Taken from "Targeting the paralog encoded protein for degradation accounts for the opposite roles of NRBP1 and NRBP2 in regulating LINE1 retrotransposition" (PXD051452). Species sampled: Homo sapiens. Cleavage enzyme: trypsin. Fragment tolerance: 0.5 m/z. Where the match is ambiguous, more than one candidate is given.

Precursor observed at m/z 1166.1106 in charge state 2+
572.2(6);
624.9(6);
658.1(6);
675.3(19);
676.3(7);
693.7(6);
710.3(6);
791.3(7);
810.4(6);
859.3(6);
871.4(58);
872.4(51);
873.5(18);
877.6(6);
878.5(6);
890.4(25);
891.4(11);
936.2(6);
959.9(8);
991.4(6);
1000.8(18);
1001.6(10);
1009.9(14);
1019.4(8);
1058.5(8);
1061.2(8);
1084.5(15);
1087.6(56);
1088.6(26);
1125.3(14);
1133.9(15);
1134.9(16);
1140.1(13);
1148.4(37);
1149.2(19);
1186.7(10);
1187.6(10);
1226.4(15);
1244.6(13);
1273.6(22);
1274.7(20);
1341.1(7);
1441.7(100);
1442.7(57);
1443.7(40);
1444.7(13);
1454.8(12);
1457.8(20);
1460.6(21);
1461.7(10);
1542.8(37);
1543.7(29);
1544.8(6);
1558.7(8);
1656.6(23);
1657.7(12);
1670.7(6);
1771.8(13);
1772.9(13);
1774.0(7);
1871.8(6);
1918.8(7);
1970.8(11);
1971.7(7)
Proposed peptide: no confident match